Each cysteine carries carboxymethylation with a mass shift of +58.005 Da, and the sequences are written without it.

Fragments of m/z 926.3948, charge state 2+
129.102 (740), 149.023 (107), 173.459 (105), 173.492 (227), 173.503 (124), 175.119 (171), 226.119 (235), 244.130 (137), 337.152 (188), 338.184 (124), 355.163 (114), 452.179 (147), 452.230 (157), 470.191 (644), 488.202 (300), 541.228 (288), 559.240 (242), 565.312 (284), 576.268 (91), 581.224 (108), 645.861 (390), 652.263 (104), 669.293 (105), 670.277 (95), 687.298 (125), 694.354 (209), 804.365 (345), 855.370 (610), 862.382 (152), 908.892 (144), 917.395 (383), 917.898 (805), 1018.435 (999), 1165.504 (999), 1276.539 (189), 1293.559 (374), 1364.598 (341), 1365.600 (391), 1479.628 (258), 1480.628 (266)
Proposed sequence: EDKDAQFYCELNYR
Match confidence: 99%
Lower-ranked matches: none
Formula: C80H114N20O29S
Calculated monoisotopic mass: 1850.7781 Da
Precursor mass error: -1.7 ppm
Share of listed intensity explained: 76%
Bonds covered: 12 of 13
Protein match: Cell surface glycoprotein MUC18 (MCAM, P43121)
Protein positions: 215-228
Neutral mass: 1850.775 Da
Order not shown by the fragments: E1-D2
Ion assignments: 175.12 -> y1, 244.13 -> internal-DK, 338.18 -> y2, 355.16 -> b3-H2O, 452.23 -> y3, 470.19 -> b4-H2O, 488.20 -> b4, 541.23 -> b5-H2O, 559.24 -> b5, 565.31 -> y4, 669.29 -> b6-H2O, 670.28 -> b6-NH3, 687.30 -> b6, 694.35 -> y5, 804.37 -> y12^2, 855.37 -> y6, 917.40 -> precursor-H2O^2, 917.90 -> precursor-H2O^2+i, 1018.44 -> y7, 1165.50 -> y8, 1276.54 -> y9-NH3, 1293.56 -> y9, 1364.60 -> y10, 1365.60 -> y10+i, 1479.63 -> y11, 1480.63 -> y11+i

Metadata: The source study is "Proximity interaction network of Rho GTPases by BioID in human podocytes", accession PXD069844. Sample from Homo sapiens. Conditions of this sample: material: immortalized podocytes, streptavidin pulldown; treatment: BioID bait Rac1; genotype: nucleotide-free mutant. The enzyme used for digestion was trypsin. Note that the instrument was Orbitrap Fusion.